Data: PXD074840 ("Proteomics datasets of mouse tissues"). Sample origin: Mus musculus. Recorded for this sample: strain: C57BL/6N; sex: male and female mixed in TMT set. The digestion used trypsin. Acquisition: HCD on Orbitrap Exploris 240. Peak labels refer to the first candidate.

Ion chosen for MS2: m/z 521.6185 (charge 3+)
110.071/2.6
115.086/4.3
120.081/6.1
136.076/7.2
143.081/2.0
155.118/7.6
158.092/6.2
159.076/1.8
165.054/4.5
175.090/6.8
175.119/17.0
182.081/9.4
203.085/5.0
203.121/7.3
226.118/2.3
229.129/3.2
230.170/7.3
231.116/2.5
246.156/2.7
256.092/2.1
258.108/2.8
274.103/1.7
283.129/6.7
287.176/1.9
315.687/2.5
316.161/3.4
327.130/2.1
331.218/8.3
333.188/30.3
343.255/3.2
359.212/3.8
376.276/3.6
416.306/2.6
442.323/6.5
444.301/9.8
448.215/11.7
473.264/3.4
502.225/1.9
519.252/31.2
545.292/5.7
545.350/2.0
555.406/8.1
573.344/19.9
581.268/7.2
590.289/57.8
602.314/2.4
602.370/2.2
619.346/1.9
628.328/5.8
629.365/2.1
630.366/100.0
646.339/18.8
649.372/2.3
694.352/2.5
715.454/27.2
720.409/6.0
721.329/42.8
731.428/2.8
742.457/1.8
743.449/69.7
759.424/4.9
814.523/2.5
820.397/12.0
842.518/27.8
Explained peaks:
* 175.119 = y1
* 246.156 = y2
* 333.188 = y3
* 448.215 = y4
* 519.252 = y5
* 590.289 = y6
* 721.329 = y7
* 820.397 = y8
* 331.218 = b1
* 444.301 = b2
* 573.344 = b3
* 630.366 = b4
* 743.449 = b5
* 842.518 = b6
* 158.092 = y1-NH3
* 229.129 = y2-NH3
* 316.161 = y3-NH3
* 502.225 = y5-NH3
* 416.306 = a2
* 545.350 = a3
* 602.370 = a4
* 715.454 = a5
* 814.523 = a6
* 115.086 = int AA-CO
* 143.081 = int AA
* 159.076 = int SA
* 175.090 = int MA-CO
* 203.085 = int MA
* 203.121 = int VM-CO
* 231.116 = int VM
* 256.092 = int ADS-H2O
* 258.108 = int AAD
* 274.103 = int ADS
* 230.170 = intact tag
Proposed sequence: [+229.1629]-TIEGIVMAADSAR
Confidence in the match: 99%
Modified residues: a TMT 6/10/11-plex tag on the N-terminus
Precursor mass error: -0.0 ppm
Explained intensity: 79%
Backbone bonds with an ion: 12 of 12
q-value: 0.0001
Residues whose order the peaks leave open: none